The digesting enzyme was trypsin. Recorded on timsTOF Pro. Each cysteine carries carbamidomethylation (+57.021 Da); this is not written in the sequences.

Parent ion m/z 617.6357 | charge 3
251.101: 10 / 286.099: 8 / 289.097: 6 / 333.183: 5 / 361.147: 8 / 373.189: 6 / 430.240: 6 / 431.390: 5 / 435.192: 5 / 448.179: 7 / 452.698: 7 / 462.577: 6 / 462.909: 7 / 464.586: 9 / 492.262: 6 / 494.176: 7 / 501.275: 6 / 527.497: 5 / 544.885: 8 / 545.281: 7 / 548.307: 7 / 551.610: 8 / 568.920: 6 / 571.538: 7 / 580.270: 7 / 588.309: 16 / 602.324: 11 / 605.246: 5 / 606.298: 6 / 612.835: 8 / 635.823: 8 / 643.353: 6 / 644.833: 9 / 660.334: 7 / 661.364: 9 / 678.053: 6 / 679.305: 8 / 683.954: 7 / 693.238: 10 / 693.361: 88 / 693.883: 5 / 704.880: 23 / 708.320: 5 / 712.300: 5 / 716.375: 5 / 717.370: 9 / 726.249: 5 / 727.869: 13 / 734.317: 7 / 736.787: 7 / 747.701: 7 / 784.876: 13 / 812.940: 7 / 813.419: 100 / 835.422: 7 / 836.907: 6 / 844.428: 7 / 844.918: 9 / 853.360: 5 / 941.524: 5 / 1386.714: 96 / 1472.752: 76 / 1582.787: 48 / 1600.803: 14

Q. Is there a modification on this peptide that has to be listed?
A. Yes, the peptide bears oxidation on M8.

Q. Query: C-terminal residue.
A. The residue is arginine (R).

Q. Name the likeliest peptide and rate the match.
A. YSQSPSIM(ox)KPQSAPASR (confident, 99%)

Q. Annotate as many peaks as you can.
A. 813.419 -> y8, 693.361 -> y13++, 1472.752 -> y14, 1582.787 -> y15-H2O, 588.309 -> y6, 1600.803 -> y15, 727.869 -> y14-H2O++, 251.101 -> b2, 644.833 -> y12++, 661.364 -> y13-CH4SO++, 612.835 -> y12-CH4SO++, 635.823 -> y12-H2O++, 361.147 -> b3-H2O, 835.422 -> y16-H2O++, 448.179 -> b4-H2O, 844.428 -> y16++, 501.275 -> y5, 430.240 -> y4, 373.189 -> int. M(ox)KP, 941.524 -> y9, 716.375 -> y7, 333.183 -> y3

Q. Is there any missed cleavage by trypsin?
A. No.

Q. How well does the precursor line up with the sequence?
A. theoretical_mz=617.6404; error=-7.5 ppm.